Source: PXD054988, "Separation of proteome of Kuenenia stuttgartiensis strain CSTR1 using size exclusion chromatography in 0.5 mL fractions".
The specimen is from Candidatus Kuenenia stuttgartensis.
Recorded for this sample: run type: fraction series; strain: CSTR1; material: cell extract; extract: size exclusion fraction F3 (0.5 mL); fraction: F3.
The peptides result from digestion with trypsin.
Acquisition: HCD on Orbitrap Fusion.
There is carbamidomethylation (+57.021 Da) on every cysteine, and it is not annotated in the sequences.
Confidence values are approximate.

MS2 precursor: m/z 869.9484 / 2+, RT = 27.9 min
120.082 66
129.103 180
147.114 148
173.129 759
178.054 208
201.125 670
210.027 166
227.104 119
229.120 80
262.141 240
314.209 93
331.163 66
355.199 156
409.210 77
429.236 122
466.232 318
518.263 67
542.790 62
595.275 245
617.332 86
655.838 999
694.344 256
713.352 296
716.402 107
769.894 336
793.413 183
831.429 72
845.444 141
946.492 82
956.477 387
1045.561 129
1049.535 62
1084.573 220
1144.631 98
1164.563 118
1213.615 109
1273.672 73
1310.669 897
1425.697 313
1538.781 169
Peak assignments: 147.114 is y1; 262.141 is y2; 409.210 is y3; 466.232 is y4; 595.275 is y5; 694.344 is y6; 793.413 is y7; 956.477 is y8; 1084.573 is y9; 542.790 is y9^2; 1213.615 is y10; 1310.669 is y11; 655.838 is y11^2; 1425.697 is y12; 713.352 is y12^2; 1538.781 is y13; 769.894 is y13^2; 201.125 is b2; 314.209 is b3; 429.236 is b4; 946.492 is b8; 1045.561 is b9; 1144.631 is b10; 1273.672 is b11; 129.103 is y1-H2O; 173.129 is a2; 227.104 is internal PE; 229.120 is internal ID; 355.199 is internal PEK; 518.263 is internal PEKY; 617.332 is internal PEKYV; 716.402 is internal PEKYVV; 120.082 is F immonium
Top candidate: SIIDPEKYVVEGFDK, confident
Modified residues: none; Molecular formula: C80H123N17O26; Mass error: -0.2 ppm; Matched intensity: 91%; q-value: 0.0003; Precursor neutral mass: 1737.882 Da; Peptide ends: one end was not made by the enzyme